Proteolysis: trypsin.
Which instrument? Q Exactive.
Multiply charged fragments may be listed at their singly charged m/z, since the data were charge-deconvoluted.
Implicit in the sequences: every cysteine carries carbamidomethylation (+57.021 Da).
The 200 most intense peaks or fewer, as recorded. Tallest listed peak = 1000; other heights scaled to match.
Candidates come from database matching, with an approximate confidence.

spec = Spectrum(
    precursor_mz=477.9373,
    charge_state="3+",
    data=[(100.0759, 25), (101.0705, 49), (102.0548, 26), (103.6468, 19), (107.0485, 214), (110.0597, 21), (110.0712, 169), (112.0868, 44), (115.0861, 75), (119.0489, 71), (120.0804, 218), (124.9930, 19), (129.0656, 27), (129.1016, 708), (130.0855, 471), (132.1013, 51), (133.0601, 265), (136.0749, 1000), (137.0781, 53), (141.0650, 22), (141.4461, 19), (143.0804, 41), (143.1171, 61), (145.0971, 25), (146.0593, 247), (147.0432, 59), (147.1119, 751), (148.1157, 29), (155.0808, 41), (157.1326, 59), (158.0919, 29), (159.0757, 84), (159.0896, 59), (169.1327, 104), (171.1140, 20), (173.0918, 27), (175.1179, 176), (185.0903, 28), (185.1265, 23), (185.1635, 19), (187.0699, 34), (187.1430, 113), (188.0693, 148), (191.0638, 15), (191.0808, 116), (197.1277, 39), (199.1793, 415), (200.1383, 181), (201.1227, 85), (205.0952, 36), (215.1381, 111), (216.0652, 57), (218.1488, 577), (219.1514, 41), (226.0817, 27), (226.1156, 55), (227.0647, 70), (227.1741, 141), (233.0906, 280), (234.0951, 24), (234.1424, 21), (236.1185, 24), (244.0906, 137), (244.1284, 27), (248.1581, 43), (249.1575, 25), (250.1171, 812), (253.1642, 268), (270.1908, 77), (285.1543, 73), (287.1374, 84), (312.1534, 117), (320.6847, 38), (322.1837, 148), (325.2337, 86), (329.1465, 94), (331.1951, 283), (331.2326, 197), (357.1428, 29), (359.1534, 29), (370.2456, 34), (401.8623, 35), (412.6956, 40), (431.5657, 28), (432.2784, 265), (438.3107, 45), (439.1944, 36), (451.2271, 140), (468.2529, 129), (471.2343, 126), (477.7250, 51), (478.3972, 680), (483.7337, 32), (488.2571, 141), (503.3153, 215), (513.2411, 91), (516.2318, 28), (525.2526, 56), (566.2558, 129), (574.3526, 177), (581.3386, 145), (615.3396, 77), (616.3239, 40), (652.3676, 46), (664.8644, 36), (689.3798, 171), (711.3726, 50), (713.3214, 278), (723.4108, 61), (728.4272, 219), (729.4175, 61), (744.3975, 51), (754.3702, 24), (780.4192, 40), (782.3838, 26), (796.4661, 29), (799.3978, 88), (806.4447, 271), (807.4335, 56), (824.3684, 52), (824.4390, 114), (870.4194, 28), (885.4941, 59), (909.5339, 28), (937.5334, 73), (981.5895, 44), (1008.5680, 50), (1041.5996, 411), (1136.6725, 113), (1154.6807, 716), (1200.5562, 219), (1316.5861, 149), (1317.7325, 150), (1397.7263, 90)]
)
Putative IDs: {"NYLRPVDAATLAK": "99%"}
Mods: none
Elemental formula: C64H106N18O19
Calculated monoisotopic mass: 1430.7882 Da
Precursor error: +1.3 ppm
Order not fixed by the main ion series: P5-V6
Matched peaks: 147.1119 (y1), 218.1488 (y2), 331.2326 (y3), 432.2784 (y4), 503.3153 (y5), 574.3526 (y6), 689.3798 (y7), 885.4941 (y9), 1041.5996 (y10), 1154.6807 (y11), 1317.7325 (y12), 129.1016 (y1-H2O), 130.0855 (y1-NH3), 200.1383 (y2-H2O), 201.1227 (y2-NH3), 1136.6725 (y11-H2O), 250.1171 (a2), 226.1156 (internal AAT-H2O), 244.1284 (internal AAT), 312.1534 (internal PVD), 359.1534 (internal DAAT), 468.2529 (internal RPVD), 112.0868 (Imm-R-NH3), 136.0749 (Imm-Y), 137.0781 (Imm-Y isotope), 148.1157 (y1 isotope), 219.1514 (y2 isotope)